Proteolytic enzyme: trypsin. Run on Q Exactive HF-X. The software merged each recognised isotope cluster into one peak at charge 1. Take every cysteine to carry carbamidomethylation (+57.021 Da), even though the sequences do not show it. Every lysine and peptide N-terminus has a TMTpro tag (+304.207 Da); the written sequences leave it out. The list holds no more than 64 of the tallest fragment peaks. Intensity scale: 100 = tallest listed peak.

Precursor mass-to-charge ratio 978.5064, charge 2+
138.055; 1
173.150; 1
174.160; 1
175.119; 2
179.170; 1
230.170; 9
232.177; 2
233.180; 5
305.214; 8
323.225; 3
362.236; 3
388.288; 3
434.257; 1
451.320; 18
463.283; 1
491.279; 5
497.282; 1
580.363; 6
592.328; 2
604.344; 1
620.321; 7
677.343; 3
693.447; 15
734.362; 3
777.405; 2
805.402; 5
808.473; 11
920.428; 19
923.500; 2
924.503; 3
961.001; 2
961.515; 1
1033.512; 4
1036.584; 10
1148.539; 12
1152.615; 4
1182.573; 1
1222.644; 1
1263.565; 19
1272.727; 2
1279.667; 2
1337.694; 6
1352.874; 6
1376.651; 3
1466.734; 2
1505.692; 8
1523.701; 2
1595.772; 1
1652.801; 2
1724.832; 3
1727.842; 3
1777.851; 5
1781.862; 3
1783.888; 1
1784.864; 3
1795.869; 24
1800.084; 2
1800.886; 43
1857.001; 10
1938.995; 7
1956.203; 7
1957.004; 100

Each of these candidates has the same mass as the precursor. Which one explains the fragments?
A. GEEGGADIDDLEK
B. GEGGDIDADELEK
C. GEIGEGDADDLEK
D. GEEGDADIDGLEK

A = GEEGGADIDDLEK. Matched b and y ion counts: 20 for A, 8 for B, 12 for C and 11 for D.

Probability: 99%
Peak labels: 451.320 = y1, 580.363 = y2, 693.447 = y3, 808.473 = y4, 923.500 = y5, 1036.584 = y6, 1222.644 = y8, 1279.667 = y9, 362.236 = b1, 491.279 = b2, 620.321 = b3, 677.343 = b4, 734.362 = b5, 805.402 = b6, 920.428 = b7, 1033.512 = b8, 1148.539 = b9, 1263.565 = b10, 1376.651 = b11, 1505.692 = b12, 463.283 = a2, 592.328 = a3, 777.405 = a6, 305.214 = whole tag